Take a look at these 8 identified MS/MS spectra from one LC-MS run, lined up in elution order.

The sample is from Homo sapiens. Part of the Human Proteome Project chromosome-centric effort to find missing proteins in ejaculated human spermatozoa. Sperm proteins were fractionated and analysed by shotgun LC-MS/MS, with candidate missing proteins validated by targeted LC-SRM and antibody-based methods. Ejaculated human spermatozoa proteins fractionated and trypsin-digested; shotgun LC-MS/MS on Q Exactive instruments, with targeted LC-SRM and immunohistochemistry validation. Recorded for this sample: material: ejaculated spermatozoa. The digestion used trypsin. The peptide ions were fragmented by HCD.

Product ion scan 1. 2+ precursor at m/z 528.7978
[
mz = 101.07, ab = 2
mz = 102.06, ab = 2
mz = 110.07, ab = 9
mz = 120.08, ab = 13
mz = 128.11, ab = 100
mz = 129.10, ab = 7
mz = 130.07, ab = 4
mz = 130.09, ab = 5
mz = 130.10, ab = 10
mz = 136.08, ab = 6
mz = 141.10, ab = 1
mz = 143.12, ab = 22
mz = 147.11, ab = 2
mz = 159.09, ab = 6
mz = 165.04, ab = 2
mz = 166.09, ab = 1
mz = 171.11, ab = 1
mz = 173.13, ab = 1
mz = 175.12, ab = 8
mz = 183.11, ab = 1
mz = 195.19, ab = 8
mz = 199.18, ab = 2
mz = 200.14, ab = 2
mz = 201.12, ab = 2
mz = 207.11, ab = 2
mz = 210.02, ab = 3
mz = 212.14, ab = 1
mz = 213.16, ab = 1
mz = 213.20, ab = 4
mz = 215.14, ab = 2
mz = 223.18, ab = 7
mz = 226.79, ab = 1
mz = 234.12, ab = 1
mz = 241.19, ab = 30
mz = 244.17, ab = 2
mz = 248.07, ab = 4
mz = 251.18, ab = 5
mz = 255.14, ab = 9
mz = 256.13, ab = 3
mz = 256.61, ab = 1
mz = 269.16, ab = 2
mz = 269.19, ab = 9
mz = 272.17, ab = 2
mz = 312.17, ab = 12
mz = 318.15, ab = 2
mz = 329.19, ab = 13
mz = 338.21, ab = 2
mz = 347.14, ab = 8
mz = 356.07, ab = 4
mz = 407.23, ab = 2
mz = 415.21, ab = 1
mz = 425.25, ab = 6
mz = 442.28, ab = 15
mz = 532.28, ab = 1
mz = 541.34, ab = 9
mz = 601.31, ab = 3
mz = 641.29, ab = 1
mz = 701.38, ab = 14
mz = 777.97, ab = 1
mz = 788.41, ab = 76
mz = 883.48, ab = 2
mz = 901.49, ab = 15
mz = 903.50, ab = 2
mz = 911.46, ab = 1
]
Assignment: [Acetyl]-LLSC[Carbamidomethyl]VLGPR (0.99)
Peak assignments:
[
mz = 101.07, ab = 2, id = ?
mz = 102.06, ab = 2, id = ?
mz = 110.07, ab = 9, id = ?
mz = 120.08, ab = 13, id = ?
mz = 128.11, ab = 100, id = a1
mz = 129.10, ab = 7, id = ?
mz = 130.07, ab = 4, id = ?
mz = 130.09, ab = 5, id = ?
mz = 130.10, ab = 10, id = ?
mz = 136.08, ab = 6, id = ?
mz = 141.10, ab = 1, id = ?
mz = 143.12, ab = 22, id = ?
mz = 147.11, ab = 2, id = ?
mz = 159.09, ab = 6, id = ?
mz = 165.04, ab = 2, id = ?
mz = 166.09, ab = 1, id = ?
mz = 171.11, ab = 1, id = ?
mz = 173.13, ab = 1, id = internal LS-28
mz = 175.12, ab = 8, id = y1
mz = 183.11, ab = 1, id = internal LS-18
mz = 195.19, ab = 8, id = ?
mz = 199.18, ab = 2, id = ?
mz = 200.14, ab = 2, id = ?
mz = 201.12, ab = 2, id = internal LS
mz = 207.11, ab = 2, id = ?
mz = 210.02, ab = 3, id = ?
mz = 212.14, ab = 1, id = ?
mz = 213.16, ab = 1, id = internal VL
mz = 213.20, ab = 4, id = ?
mz = 215.14, ab = 2, id = ?
mz = 223.18, ab = 7, id = ?
mz = 226.79, ab = 1, id = ?
mz = 234.12, ab = 1, id = ?
mz = 241.19, ab = 30, id = a2
mz = 244.17, ab = 2, id = ?
mz = 248.07, ab = 4, id = internal SC[Carbamidomethyl]
mz = 251.18, ab = 5, id = b2-18
mz = 255.14, ab = 9, id = y2-17
mz = 256.13, ab = 3, id = ?
mz = 256.61, ab = 1, id = ?
mz = 269.16, ab = 2, id = ?
mz = 269.19, ab = 9, id = b2
mz = 272.17, ab = 2, id = y2
mz = 312.17, ab = 12, id = y3-17
mz = 318.15, ab = 2, id = ?
mz = 329.19, ab = 13, id = y3
mz = 338.21, ab = 2, id = b3-18
mz = 347.14, ab = 8, id = internal SC[Carbamidomethyl]V
mz = 356.07, ab = 4, id = ?
mz = 407.23, ab = 2, id = ?
mz = 415.21, ab = 1, id = ?
mz = 425.25, ab = 6, id = y4-17
mz = 442.28, ab = 15, id = y4
mz = 532.28, ab = 1, id = ?
mz = 541.34, ab = 9, id = y5
mz = 601.31, ab = 3, id = ?
mz = 641.29, ab = 1, id = ?
mz = 701.38, ab = 14, id = y6
mz = 777.97, ab = 1, id = ?
mz = 788.41, ab = 76, id = y7
mz = 883.48, ab = 2, id = y8-18
mz = 901.49, ab = 15, id = y8
mz = 903.50, ab = 2, id = ?
mz = 911.46, ab = 1, id = ?
]

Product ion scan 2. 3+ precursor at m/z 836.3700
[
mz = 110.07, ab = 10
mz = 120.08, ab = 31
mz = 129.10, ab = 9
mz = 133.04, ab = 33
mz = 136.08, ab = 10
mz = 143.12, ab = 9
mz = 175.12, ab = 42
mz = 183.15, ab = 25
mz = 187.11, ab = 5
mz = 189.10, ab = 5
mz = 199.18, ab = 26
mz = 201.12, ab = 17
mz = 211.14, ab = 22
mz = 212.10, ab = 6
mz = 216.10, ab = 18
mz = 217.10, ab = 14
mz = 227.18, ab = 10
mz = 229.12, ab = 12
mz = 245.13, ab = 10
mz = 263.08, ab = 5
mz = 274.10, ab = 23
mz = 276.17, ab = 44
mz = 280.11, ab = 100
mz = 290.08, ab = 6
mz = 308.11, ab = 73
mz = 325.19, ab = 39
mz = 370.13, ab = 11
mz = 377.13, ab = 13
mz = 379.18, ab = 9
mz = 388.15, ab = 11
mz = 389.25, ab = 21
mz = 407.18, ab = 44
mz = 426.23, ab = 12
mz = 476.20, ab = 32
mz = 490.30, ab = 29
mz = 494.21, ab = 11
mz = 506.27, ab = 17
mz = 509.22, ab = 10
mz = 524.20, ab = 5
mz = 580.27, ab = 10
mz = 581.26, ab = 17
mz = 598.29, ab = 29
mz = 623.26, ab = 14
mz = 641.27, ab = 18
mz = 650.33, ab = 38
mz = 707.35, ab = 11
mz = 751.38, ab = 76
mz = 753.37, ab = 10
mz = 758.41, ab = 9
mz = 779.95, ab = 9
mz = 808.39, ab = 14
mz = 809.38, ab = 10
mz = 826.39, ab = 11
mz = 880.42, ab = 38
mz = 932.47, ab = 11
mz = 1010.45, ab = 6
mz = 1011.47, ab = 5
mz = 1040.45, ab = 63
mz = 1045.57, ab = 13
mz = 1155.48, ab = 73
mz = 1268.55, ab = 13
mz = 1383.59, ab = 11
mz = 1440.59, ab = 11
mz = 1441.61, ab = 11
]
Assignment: C[Carbamidomethyl]FVSFPLN[Deamidated]TGDLDC[Carbamidomethyl]ETC[Carbamidomethyl]TITR (0.85); or C[Carbamidomethyl]FVSFPLNTGDLDC[Carbamidomethyl]ETC[Carbamidomethyl]TITR at M+1 (0.15)
Peak assignments (top candidate):
[
mz = 110.07, ab = 10, id = ?
mz = 120.08, ab = 31, id = F immonium
mz = 129.10, ab = 9, id = ?
mz = 133.04, ab = 33, id = a1
mz = 136.08, ab = 10, id = ?
mz = 143.12, ab = 9, id = ?
mz = 175.12, ab = 42, id = y1
mz = 183.15, ab = 25, id = internal PL-28
mz = 187.11, ab = 5, id = internal VS
mz = 189.10, ab = 5, id = ?
mz = 199.18, ab = 26, id = ?
mz = 201.12, ab = 17, id = internal LN[Deamidated]-28
mz = 211.14, ab = 22, id = internal PL
mz = 212.10, ab = 6, id = ?
mz = 216.10, ab = 18, id = ?
mz = 217.10, ab = 14, id = ?
mz = 227.18, ab = 10, id = ?
mz = 229.12, ab = 12, id = internal LN[Deamidated]
mz = 245.13, ab = 10, id = internal FP
mz = 263.08, ab = 5, id = ?
mz = 274.10, ab = 23, id = internal N[Deamidated]TG
mz = 276.17, ab = 44, id = y2
mz = 280.11, ab = 100, id = a2
mz = 290.08, ab = 6, id = internal C[Carbamidomethyl]E
mz = 308.11, ab = 73, id = b2
mz = 325.19, ab = 39, id = ?
mz = 370.13, ab = 11, id = ?
mz = 377.13, ab = 13, id = ?
mz = 379.18, ab = 9, id = a3
mz = 388.15, ab = 11, id = ?
mz = 389.25, ab = 21, id = y3
mz = 407.18, ab = 44, id = b3
mz = 426.23, ab = 12, id = ?
mz = 476.20, ab = 32, id = b4-18
mz = 490.30, ab = 29, id = y4
mz = 494.21, ab = 11, id = b4
mz = 506.27, ab = 17, id = ?
mz = 509.22, ab = 10, id = ?
mz = 524.20, ab = 5, id = ?
mz = 580.27, ab = 10, id = ?
mz = 581.26, ab = 17, id = ?
mz = 598.29, ab = 29, id = ?
mz = 623.26, ab = 14, id = b5-18
mz = 641.27, ab = 18, id = b5
mz = 650.33, ab = 38, id = y5
mz = 707.35, ab = 11, id = ?
mz = 751.38, ab = 76, id = y6
mz = 753.37, ab = 10, id = ?
mz = 758.41, ab = 9, id = ?
mz = 779.95, ab = 9, id = ?
mz = 808.39, ab = 14, id = ?
mz = 809.38, ab = 10, id = ?
mz = 826.39, ab = 11, id = ?
mz = 880.42, ab = 38, id = y7
mz = 932.47, ab = 11, id = ?
mz = 1010.45, ab = 6, id = ?
mz = 1011.47, ab = 5, id = ?
mz = 1040.45, ab = 63, id = y8
mz = 1045.57, ab = 13, id = ?
mz = 1155.48, ab = 73, id = y9
mz = 1268.55, ab = 13, id = y10
mz = 1383.59, ab = 11, id = y11
mz = 1440.59, ab = 11, id = ?
mz = 1441.61, ab = 11, id = ?
]

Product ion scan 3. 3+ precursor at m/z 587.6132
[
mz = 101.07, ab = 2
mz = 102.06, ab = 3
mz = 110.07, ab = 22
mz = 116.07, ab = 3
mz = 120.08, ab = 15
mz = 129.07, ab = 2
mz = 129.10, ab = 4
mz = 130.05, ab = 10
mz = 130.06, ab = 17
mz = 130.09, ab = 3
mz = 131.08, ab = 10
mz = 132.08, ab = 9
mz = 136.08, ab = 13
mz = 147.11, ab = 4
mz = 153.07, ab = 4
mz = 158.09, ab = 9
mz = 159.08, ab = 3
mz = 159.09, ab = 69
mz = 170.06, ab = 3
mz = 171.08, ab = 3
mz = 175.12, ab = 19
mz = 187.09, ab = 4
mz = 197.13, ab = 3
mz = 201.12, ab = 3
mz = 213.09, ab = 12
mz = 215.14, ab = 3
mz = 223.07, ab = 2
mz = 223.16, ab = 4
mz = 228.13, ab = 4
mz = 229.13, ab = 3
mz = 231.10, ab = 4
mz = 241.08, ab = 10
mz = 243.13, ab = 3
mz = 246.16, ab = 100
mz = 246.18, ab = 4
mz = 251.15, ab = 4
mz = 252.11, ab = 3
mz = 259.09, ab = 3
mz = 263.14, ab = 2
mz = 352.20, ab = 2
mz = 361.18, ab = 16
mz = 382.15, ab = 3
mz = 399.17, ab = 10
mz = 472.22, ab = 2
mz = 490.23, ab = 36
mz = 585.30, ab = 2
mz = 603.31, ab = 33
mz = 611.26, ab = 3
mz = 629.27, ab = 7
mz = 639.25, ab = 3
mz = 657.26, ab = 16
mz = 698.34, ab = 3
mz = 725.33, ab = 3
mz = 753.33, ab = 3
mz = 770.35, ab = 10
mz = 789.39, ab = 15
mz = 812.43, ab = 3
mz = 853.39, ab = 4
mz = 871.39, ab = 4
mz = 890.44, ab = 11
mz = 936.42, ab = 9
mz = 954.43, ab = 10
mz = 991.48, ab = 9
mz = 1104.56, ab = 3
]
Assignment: [Acetyl]-DTFNHLTTWLEDAR (0.99)
Peak assignments:
[
mz = 101.07, ab = 2, id = ?
mz = 102.06, ab = 3, id = E immonium
mz = 110.07, ab = 22, id = H immonium
mz = 116.07, ab = 3, id = ?
mz = 120.08, ab = 15, id = F immonium
mz = 129.07, ab = 2, id = ?
mz = 129.10, ab = 4, id = ?
mz = 130.05, ab = 10, id = a1
mz = 130.06, ab = 17, id = ?
mz = 130.09, ab = 3, id = ?
mz = 131.08, ab = 10, id = ?
mz = 132.08, ab = 9, id = ?
mz = 136.08, ab = 13, id = ?
mz = 147.11, ab = 4, id = ?
mz = 153.07, ab = 4, id = ?
mz = 158.09, ab = 9, id = y1-17
mz = 159.08, ab = 3, id = ?
mz = 159.09, ab = 69, id = W immonium
mz = 170.06, ab = 3, id = ?
mz = 171.08, ab = 3, id = ?
mz = 175.12, ab = 19, id = y1
mz = 187.09, ab = 4, id = ?
mz = 197.13, ab = 3, id = internal LT-18
mz = 201.12, ab = 3, id = ?
mz = 213.09, ab = 12, id = ?
mz = 215.14, ab = 3, id = internal LT
mz = 223.07, ab = 2, id = ?
mz = 223.16, ab = 4, id = internal HL-28
mz = 228.13, ab = 4, id = ?
mz = 229.13, ab = 3, id = y2-17
mz = 231.10, ab = 4, id = a2
mz = 241.08, ab = 10, id = b2-18
mz = 243.13, ab = 3, id = internal LE
mz = 246.16, ab = 100, id = y2
mz = 246.18, ab = 4, id = ?
mz = 251.15, ab = 4, id = internal HL
mz = 252.11, ab = 3, id = internal NH
mz = 259.09, ab = 3, id = b2
mz = 263.14, ab = 2, id = ?
mz = 352.20, ab = 2, id = internal HLT
mz = 361.18, ab = 16, id = y3
mz = 382.15, ab = 3, id = ?
mz = 399.17, ab = 10, id = ?
mz = 472.22, ab = 2, id = y4-18
mz = 490.23, ab = 36, id = y4
mz = 585.30, ab = 2, id = y5-18
mz = 603.31, ab = 33, id = y5
mz = 611.26, ab = 3, id = ?
mz = 629.27, ab = 7, id = ?
mz = 639.25, ab = 3, id = b5-18
mz = 657.26, ab = 16, id = b5
mz = 698.34, ab = 3, id = ?
mz = 725.33, ab = 3, id = ?
mz = 753.33, ab = 3, id = ?
mz = 770.35, ab = 10, id = b6
mz = 789.39, ab = 15, id = y6
mz = 812.43, ab = 3, id = ?
mz = 853.39, ab = 4, id = b7-18
mz = 871.39, ab = 4, id = b7
mz = 890.44, ab = 11, id = y7
mz = 936.42, ab = 9, id = ?
mz = 954.43, ab = 10, id = b8-18
mz = 991.48, ab = 9, id = y8
mz = 1104.56, ab = 3, id = y9
]

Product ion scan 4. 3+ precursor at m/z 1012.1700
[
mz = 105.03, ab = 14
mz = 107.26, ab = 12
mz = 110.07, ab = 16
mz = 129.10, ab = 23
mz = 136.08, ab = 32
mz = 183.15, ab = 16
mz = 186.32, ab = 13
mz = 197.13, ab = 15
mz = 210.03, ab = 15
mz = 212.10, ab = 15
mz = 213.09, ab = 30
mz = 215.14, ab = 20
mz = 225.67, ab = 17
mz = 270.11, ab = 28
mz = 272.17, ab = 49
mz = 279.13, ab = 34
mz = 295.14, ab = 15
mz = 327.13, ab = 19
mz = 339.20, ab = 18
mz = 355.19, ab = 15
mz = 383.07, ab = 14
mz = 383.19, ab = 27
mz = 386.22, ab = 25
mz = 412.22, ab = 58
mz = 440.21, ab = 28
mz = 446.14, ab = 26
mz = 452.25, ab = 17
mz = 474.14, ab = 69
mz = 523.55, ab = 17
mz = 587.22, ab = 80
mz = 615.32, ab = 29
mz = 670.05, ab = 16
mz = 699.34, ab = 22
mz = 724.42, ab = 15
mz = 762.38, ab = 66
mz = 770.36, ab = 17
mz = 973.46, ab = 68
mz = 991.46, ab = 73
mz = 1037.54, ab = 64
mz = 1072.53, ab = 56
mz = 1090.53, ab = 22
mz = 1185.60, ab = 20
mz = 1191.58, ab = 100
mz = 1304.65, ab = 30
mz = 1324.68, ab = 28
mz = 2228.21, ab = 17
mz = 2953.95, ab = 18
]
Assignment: [Acetyl]-M[Oxidation]LNYIEQEVIGPDGLITVNDFTQNPR (0.90)
Peak assignments:
[
mz = 105.03, ab = 14, id = ?
mz = 107.26, ab = 12, id = ?
mz = 110.07, ab = 16, id = ?
mz = 129.10, ab = 23, id = ?
mz = 136.08, ab = 32, id = Y immonium
mz = 183.15, ab = 16, id = ?
mz = 186.32, ab = 13, id = ?
mz = 197.13, ab = 15, id = ?
mz = 210.03, ab = 15, id = ?
mz = 212.10, ab = 15, id = ?
mz = 213.09, ab = 30, id = ?
mz = 215.14, ab = 20, id = ?
mz = 225.67, ab = 17, id = ?
mz = 270.11, ab = 28, id = internal GPD
mz = 272.17, ab = 49, id = y2
mz = 279.13, ab = 34, id = ?
mz = 295.14, ab = 15, id = ?
mz = 327.13, ab = 19, id = internal GPDG
mz = 339.20, ab = 18, id = ?
mz = 355.19, ab = 15, id = ?
mz = 383.07, ab = 14, id = ?
mz = 383.19, ab = 27, id = internal IGPD
mz = 386.22, ab = 25, id = y3
mz = 412.22, ab = 58, id = ?
mz = 440.21, ab = 28, id = ?
mz = 446.14, ab = 26, id = ?
mz = 452.25, ab = 17, id = ?
mz = 474.14, ab = 69, id = ?
mz = 523.55, ab = 17, id = ?
mz = 587.22, ab = 80, id = ?
mz = 615.32, ab = 29, id = y5
mz = 670.05, ab = 16, id = ?
mz = 699.34, ab = 22, id = ?
mz = 724.42, ab = 15, id = ?
mz = 762.38, ab = 66, id = y6
mz = 770.36, ab = 17, id = ?
mz = 973.46, ab = 68, id = y8-18
mz = 991.46, ab = 73, id = y8
mz = 1037.54, ab = 64, id = ?
mz = 1072.53, ab = 56, id = y9-18
mz = 1090.53, ab = 22, id = y9
mz = 1185.60, ab = 20, id = ?
mz = 1191.58, ab = 100, id = y10
mz = 1304.65, ab = 30, id = y11
mz = 1324.68, ab = 28, id = ?
mz = 2228.21, ab = 17, id = ?
mz = 2953.95, ab = 18, id = ?
]

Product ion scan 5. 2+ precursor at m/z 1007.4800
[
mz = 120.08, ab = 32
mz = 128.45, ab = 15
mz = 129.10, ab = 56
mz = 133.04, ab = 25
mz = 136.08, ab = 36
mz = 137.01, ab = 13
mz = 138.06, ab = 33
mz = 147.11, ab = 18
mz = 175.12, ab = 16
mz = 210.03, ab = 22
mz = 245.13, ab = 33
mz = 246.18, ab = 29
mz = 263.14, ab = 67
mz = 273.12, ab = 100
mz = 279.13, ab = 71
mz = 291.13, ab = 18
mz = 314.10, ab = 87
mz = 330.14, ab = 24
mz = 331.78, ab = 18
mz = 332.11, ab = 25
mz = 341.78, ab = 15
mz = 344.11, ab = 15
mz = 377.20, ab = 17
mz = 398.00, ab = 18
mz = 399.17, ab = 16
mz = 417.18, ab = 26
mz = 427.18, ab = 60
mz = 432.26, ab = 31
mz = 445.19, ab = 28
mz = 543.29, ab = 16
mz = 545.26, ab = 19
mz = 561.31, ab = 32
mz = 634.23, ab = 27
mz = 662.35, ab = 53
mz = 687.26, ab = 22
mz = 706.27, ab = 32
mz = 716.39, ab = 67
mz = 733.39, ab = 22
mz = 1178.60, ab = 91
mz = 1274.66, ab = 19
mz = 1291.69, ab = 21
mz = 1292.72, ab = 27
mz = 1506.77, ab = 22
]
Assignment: [Acetyl]-TFGC[Carbamidomethyl]GSAIASSSLATEWVK (0.99)
Peak assignments:
[
mz = 120.08, ab = 32, id = F immonium
mz = 128.45, ab = 15, id = ?
mz = 129.10, ab = 56, id = y1-18
mz = 133.04, ab = 25, id = C(cam) immonium
mz = 136.08, ab = 36, id = ?
mz = 137.01, ab = 13, id = ?
mz = 138.06, ab = 33, id = ?
mz = 147.11, ab = 18, id = y1
mz = 175.12, ab = 16, id = ?
mz = 210.03, ab = 22, id = ?
mz = 245.13, ab = 33, id = ?
mz = 246.18, ab = 29, id = y2
mz = 263.14, ab = 67, id = a2
mz = 273.12, ab = 100, id = b2-18
mz = 279.13, ab = 71, id = ?
mz = 291.13, ab = 18, id = b2
mz = 314.10, ab = 87, id = ?
mz = 330.14, ab = 24, id = b3-18
mz = 331.78, ab = 18, id = ?
mz = 332.11, ab = 25, id = ?
mz = 341.78, ab = 15, id = ?
mz = 344.11, ab = 15, id = ?
mz = 377.20, ab = 17, id = ?
mz = 398.00, ab = 18, id = ?
mz = 399.17, ab = 16, id = internal TEW-18
mz = 417.18, ab = 26, id = internal TEW
mz = 427.18, ab = 60, id = ?
mz = 432.26, ab = 31, id = y3
mz = 445.19, ab = 28, id = ?
mz = 543.29, ab = 16, id = y4-18
mz = 545.26, ab = 19, id = ?
mz = 561.31, ab = 32, id = y4
mz = 634.23, ab = 27, id = b6-18
mz = 662.35, ab = 53, id = y5
mz = 687.26, ab = 22, id = ?
mz = 706.27, ab = 32, id = ?
mz = 716.39, ab = 67, id = y14-18^2
mz = 733.39, ab = 22, id = y6
mz = 1178.60, ab = 91, id = y11
mz = 1274.66, ab = 19, id = y12-17
mz = 1291.69, ab = 21, id = y12
mz = 1292.72, ab = 27, id = ?
mz = 1506.77, ab = 22, id = y15
]

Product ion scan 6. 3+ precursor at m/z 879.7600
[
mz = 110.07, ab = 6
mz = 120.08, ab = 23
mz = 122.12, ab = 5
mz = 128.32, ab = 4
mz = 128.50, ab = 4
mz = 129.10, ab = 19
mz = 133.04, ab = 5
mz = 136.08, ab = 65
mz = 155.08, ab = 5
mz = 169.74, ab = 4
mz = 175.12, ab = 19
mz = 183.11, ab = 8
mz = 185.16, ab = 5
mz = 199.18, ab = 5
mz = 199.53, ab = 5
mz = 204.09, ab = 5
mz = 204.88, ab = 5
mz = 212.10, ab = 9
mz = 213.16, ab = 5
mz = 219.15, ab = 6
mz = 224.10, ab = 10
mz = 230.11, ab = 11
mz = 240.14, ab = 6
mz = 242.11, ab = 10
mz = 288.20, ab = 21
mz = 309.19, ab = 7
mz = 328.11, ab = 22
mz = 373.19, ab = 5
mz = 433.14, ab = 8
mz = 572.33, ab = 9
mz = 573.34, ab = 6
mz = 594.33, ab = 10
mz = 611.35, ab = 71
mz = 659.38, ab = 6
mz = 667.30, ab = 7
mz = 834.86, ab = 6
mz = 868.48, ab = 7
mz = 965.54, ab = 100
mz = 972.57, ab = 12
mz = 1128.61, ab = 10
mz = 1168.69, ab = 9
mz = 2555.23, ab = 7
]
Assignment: QTLPDDYLSM[Oxidation]DTLYPGSLPPELR (0.90)
Peak assignments:
[
mz = 110.07, ab = 6, id = ?
mz = 120.08, ab = 23, id = ?
mz = 122.12, ab = 5, id = ?
mz = 128.32, ab = 4, id = ?
mz = 128.50, ab = 4, id = ?
mz = 129.10, ab = 19, id = ?
mz = 133.04, ab = 5, id = ?
mz = 136.08, ab = 65, id = Y immonium
mz = 155.08, ab = 5, id = internal PG
mz = 169.74, ab = 4, id = ?
mz = 175.12, ab = 19, id = y1
mz = 183.11, ab = 8, id = ?
mz = 185.16, ab = 5, id = ?
mz = 199.18, ab = 5, id = ?
mz = 199.53, ab = 5, id = ?
mz = 204.09, ab = 5, id = ?
mz = 204.88, ab = 5, id = ?
mz = 212.10, ab = 9, id = b2-18
mz = 213.16, ab = 5, id = ?
mz = 219.15, ab = 6, id = ?
mz = 224.10, ab = 10, id = internal PGS-18
mz = 230.11, ab = 11, id = b2
mz = 240.14, ab = 6, id = ?
mz = 242.11, ab = 10, id = internal PGS
mz = 288.20, ab = 21, id = y2
mz = 309.19, ab = 7, id = ?
mz = 328.11, ab = 22, id = internal PDD
mz = 373.19, ab = 5, id = ?
mz = 433.14, ab = 8, id = ?
mz = 572.33, ab = 9, id = ?
mz = 573.34, ab = 6, id = ?
mz = 594.33, ab = 10, id = y5-17
mz = 611.35, ab = 71, id = y5
mz = 659.38, ab = 6, id = ?
mz = 667.30, ab = 7, id = ?
mz = 834.86, ab = 6, id = ?
mz = 868.48, ab = 7, id = y8
mz = 965.54, ab = 100, id = y9
mz = 972.57, ab = 12, id = ?
mz = 1128.61, ab = 10, id = y10
mz = 1168.69, ab = 9, id = ?
mz = 2555.23, ab = 7, id = ?
]

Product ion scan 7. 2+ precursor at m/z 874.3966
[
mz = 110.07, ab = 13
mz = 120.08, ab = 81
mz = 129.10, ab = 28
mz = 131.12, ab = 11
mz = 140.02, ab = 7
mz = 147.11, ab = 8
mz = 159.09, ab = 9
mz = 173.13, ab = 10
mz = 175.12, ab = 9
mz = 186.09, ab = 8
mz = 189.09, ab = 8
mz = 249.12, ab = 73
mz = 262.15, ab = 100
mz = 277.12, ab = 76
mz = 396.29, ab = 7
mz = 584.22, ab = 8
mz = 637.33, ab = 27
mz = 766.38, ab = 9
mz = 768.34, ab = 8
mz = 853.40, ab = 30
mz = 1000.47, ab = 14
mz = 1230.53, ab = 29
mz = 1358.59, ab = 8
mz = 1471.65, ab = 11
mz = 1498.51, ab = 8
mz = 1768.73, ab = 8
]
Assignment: FELQDDFSEFLDSR (0.99)
Peak assignments:
[
mz = 110.07, ab = 13, id = ?
mz = 120.08, ab = 81, id = F immonium
mz = 129.10, ab = 28, id = ?
mz = 131.12, ab = 11, id = ?
mz = 140.02, ab = 7, id = ?
mz = 147.11, ab = 8, id = ?
mz = 159.09, ab = 9, id = ?
mz = 173.13, ab = 10, id = ?
mz = 175.12, ab = 9, id = y1
mz = 186.09, ab = 8, id = ?
mz = 189.09, ab = 8, id = ?
mz = 249.12, ab = 73, id = a2
mz = 262.15, ab = 100, id = y2
mz = 277.12, ab = 76, id = b2
mz = 396.29, ab = 7, id = ?
mz = 584.22, ab = 8, id = ?
mz = 637.33, ab = 27, id = y5
mz = 766.38, ab = 9, id = y6
mz = 768.34, ab = 8, id = ?
mz = 853.40, ab = 30, id = y7
mz = 1000.47, ab = 14, id = y8
mz = 1230.53, ab = 29, id = y10
mz = 1358.59, ab = 8, id = y11
mz = 1471.65, ab = 11, id = y12
mz = 1498.51, ab = 8, id = ?
mz = 1768.73, ab = 8, id = ?
]

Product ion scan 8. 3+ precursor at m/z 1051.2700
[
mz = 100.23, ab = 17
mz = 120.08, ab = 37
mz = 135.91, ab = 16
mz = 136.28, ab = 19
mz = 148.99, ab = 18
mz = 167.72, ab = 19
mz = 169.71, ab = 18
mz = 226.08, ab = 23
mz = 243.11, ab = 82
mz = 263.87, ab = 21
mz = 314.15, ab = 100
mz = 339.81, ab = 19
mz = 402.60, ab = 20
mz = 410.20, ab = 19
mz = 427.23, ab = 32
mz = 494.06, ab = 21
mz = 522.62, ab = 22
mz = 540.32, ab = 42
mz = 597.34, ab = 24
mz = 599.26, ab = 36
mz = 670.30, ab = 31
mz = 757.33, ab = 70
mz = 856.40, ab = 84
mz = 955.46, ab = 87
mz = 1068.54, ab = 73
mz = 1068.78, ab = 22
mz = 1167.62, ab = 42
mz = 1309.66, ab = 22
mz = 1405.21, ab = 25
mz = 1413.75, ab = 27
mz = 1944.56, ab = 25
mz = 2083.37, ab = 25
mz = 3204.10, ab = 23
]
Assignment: NQALLGILISVSLAVFVFVVIVVSAC[Carbamidomethyl]TYR (0.90)
Peak assignments:
[
mz = 100.23, ab = 17, id = ?
mz = 120.08, ab = 37, id = F immonium
mz = 135.91, ab = 16, id = ?
mz = 136.28, ab = 19, id = ?
mz = 148.99, ab = 18, id = ?
mz = 167.72, ab = 19, id = ?
mz = 169.71, ab = 18, id = ?
mz = 226.08, ab = 23, id = b2-17
mz = 243.11, ab = 82, id = b2
mz = 263.87, ab = 21, id = ?
mz = 314.15, ab = 100, id = b3
mz = 339.81, ab = 19, id = ?
mz = 402.60, ab = 20, id = ?
mz = 410.20, ab = 19, id = b4-17
mz = 427.23, ab = 32, id = b4
mz = 494.06, ab = 21, id = ?
mz = 522.62, ab = 22, id = ?
mz = 540.32, ab = 42, id = b5
mz = 597.34, ab = 24, id = b6
mz = 599.26, ab = 36, id = y4
mz = 670.30, ab = 31, id = y5
mz = 757.33, ab = 70, id = y6
mz = 856.40, ab = 84, id = y7
mz = 955.46, ab = 87, id = y8
mz = 1068.54, ab = 73, id = y9
mz = 1068.78, ab = 22, id = ?
mz = 1167.62, ab = 42, id = y10
mz = 1309.66, ab = 22, id = ?
mz = 1405.21, ab = 25, id = ?
mz = 1413.75, ab = 27, id = y12
mz = 1944.56, ab = 25, id = ?
mz = 2083.37, ab = 25, id = ?
mz = 3204.10, ab = 23, id = ?
]